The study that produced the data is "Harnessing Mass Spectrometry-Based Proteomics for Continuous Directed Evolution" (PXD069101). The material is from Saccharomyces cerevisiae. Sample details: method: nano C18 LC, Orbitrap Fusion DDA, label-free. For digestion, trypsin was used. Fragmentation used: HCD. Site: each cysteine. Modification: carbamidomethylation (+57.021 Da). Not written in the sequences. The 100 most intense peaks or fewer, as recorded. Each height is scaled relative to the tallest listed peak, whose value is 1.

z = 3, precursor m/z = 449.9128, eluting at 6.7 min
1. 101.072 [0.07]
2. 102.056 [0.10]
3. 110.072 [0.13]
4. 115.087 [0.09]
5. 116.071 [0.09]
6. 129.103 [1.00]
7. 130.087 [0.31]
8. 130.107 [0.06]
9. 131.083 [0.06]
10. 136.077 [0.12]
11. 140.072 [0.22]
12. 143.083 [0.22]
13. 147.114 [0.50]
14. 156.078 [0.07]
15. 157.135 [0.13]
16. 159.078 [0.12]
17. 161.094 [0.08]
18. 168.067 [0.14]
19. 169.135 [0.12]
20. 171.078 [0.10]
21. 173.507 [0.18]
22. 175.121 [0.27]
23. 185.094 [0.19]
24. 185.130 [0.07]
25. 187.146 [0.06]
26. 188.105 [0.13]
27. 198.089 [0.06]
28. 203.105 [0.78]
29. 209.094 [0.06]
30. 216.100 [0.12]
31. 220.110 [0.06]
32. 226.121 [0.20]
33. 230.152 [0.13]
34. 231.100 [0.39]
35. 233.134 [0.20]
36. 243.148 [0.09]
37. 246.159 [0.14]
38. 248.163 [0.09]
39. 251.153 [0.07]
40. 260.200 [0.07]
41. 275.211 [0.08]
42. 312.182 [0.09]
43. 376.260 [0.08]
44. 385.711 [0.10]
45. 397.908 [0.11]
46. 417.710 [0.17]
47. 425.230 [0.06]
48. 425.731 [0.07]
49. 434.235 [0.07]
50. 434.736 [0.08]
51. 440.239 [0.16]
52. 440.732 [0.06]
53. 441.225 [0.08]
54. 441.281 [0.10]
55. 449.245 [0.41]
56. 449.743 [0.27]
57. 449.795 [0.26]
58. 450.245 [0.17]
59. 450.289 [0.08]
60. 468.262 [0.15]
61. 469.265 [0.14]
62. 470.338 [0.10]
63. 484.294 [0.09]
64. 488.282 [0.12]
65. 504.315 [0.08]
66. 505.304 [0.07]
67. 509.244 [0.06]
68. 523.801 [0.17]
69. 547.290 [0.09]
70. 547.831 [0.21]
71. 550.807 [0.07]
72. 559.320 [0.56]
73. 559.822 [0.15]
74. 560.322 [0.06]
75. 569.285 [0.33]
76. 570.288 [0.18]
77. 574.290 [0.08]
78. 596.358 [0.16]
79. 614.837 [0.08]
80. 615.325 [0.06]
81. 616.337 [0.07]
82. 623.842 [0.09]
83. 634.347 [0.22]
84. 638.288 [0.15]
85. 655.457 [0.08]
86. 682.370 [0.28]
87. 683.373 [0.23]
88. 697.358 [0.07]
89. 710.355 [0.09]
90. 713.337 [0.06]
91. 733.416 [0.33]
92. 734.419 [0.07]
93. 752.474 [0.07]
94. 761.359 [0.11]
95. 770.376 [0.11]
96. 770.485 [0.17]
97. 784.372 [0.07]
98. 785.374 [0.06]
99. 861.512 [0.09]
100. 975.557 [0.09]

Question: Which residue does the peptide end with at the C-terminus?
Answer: K (lysine).

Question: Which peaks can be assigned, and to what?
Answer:
129.103: y1-18
203.105: a2
559.320: y10^2
147.114: y1
231.100: b2
733.416: y6
130.087: y1-17
634.347: y5
523.801: y9^2
559.822: y10^2+i
488.282: y8^2
102.056: immonium E
861.512: y7
623.842: y11^2
975.557: y8
614.837: y11-18^2
275.211: y2
376.260: y3
550.807: y10-17^2
697.358: b7-17
505.304: y4
616.337: y5-18
734.419: y6+i
560.322: y10^2+2i
615.325: y11-17^2
130.107: y1-18+i

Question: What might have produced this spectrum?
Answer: TEAANKVEETKK
How sure: very high, 99%